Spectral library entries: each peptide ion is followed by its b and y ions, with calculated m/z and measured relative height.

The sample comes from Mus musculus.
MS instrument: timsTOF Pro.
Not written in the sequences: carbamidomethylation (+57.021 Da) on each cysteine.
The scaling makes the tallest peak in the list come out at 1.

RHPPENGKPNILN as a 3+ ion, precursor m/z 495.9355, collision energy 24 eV
(366.183, 0.497) "b6^2",
(391.220, 0.386) "b3",
(394.694, 0.834) "b7^2",
(458.741, 0.600) "b8^2",
(507.267, 0.193) "b9^2",
(548.293, 0.427) "y10^2",
(564.289, 0.352) "b10^2",
(570.325, 0.262) "y5",
(596.820, 0.490) "y11^2",
(617.315, 0.310) "b5",
(620.831, 0.621) "b11^2",
(665.349, 0.352) "y12^2",
(677.373, 1.000) "b12^2",
(698.420, 0.469) "y6",
(755.441, 0.421) "y7",
(788.380, 0.359) "b7",
(869.484, 0.138) "y8",
(916.475, 0.345) "b8",
(998.527, 0.435) "y9"

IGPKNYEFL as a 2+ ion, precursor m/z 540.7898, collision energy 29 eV
(396.261, 0.149) "b4",
(408.213, 0.259) "y3",
(510.303, 0.248) "b5",
(571.276, 0.255) "y4",
(673.367, 0.794) "b6",
(802.409, 1.000) "b7",
(813.414, 0.167) "y6",
(910.467, 0.319) "y7",
(949.478, 0.312) "b8",
(967.488, 0.195) "y8"

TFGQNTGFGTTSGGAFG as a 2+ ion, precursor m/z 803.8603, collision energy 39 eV
(408.188, 0.490) "y5",
(434.203, 0.642) "b4",
(495.220, 0.812) "y6",
(548.246, 0.500) "b5",
(649.294, 0.642) "b6",
(706.315, 0.443) "b7",
(754.337, 1.000) "y9",
(853.384, 0.104) "b8",
(901.405, 0.490) "y10",
(910.405, 0.264) "b9",
(958.427, 0.349) "y11",
(1011.453, 0.557) "b10",
(1059.474, 0.302) "y12"

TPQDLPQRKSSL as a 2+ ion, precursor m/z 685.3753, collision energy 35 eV
(306.166, 0.788) "y3",
(434.261, 0.627) "y4",
(442.193, 0.593) "b4",
(555.277, 0.796) "b5",
(590.362, 0.365) "y5",
(652.330, 0.610) "b6",
(718.421, 0.924) "y6",
(780.389, 0.169) "b7",
(815.473, 1.000) "y7",
(928.557, 0.669) "y8",
(1043.584, 0.288) "y9",
(1064.585, 0.195) "b9"

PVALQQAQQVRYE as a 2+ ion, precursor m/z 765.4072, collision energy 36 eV
(381.250, 0.761) "b4",
(467.225, 1.000) "y3",
(509.308, 0.648) "b5",
(566.293, 0.216) "y4",
(637.367, 0.716) "b6",
(694.352, 0.580) "y5",
(708.404, 0.670) "b7",
(822.410, 0.216) "y6",
(836.462, 0.443) "b8",
(893.448, 0.205) "y7",
(964.521, 0.102) "b9",
(1021.506, 0.250) "y8",
(1063.589, 0.443) "b10"

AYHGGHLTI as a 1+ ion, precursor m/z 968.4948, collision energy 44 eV
(540.314, 0.619) "y5",
(597.336, 0.619) "y6",
(623.268, 1.000) "b6",
(734.394, 0.605) "y7",
(736.353, 0.579) "b7",
(837.400, 0.500) "b8"

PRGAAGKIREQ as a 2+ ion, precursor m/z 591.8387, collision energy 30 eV
(545.304, 0.879) "y4",
(638.373, 0.591) "b7",
(673.399, 0.470) "y5",
(730.421, 0.545) "y6",
(751.457, 0.197) "b8",
(801.458, 0.682) "y7",
(872.495, 0.348) "y8",
(929.516, 1.000) "y9"

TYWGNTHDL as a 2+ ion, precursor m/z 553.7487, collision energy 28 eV
(384.188, 0.309) "y3",
(451.198, 0.370) "b3",
(485.235, 0.533) "y4",
(599.278, 0.309) "y5",
(656.300, 0.788) "y6",
(842.379, 1.000) "y7",
(1005.442, 0.297) "y8"

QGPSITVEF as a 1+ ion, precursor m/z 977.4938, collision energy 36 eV
(370.172, 0.636) "b4",
(483.256, 0.909) "b5",
(495.245, 1.000) "y4",
(584.304, 0.750) "b6",
(608.329, 0.545) "y5",
(683.372, 0.852) "b7",
(792.414, 0.477) "y7",
(812.415, 0.932) "b8",
(849.435, 0.420) "y8"

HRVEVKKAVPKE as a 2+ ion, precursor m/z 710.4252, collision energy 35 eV
(373.208, 1.000) "y3",
(621.347, 0.596) "b5",
(671.409, 0.885) "y6",
(948.574, 0.673) "b8",
(1047.642, 0.865) "b9"

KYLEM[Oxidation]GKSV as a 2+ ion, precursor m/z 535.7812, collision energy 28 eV
(390.235, 0.972) "y4",
(405.250, 0.676) "b3",
(534.292, 0.690) "b4",
(537.270, 0.268) "y5",
(666.313, 0.324) "y6",
(681.328, 1.000) "b5",
(738.349, 0.747) "b6",
(779.397, 0.930) "y7",
(866.444, 0.591) "b7",
(942.460, 0.423) "y8",
(953.476, 0.521) "b8"